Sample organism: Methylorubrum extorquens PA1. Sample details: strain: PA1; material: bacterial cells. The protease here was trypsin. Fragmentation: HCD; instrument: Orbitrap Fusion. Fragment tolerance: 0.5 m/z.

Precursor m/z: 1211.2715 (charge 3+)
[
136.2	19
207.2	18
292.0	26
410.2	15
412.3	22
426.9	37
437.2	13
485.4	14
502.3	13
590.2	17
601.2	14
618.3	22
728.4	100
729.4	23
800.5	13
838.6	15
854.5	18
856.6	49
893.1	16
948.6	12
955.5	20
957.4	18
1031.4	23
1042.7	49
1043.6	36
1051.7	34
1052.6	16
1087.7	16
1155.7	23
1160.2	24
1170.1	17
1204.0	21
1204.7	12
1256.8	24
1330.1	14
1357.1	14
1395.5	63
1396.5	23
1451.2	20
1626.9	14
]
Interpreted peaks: 136.2 -> immonium Y | 207.2 -> a2 | 292.0 -> b3 | 437.2 -> b4-H2O | 485.4 -> y5-NH3 | 502.3 -> y5 | 618.3 -> b5 | 728.4 -> y7 | 729.4 -> y7+i | 856.6 -> y8 | 955.5 -> y9 | 1042.7 -> y10 | 1043.6 -> y10+i | 1051.7 -> y20²⁺ | 1087.7 -> b9 | 1155.7 -> y11 | 1256.8 -> y12 | 1330.1 -> y25²⁺ or b24-H2O²⁺ | 1451.2 -> y27²⁺ | 1626.9 -> b14-NH3
Candidate: SFGYYILENQVTDLPAKDYSATISVQPEGAQAR, probability 90%
Mods: none | Elemental formula: C162H247N41O54 | Calculated mass: 3630.7842 Da | Precursor mass error: +2.3 ppm | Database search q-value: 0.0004 | Species: Methylorubrum extorquens | Neutral mass: 3630.793 Da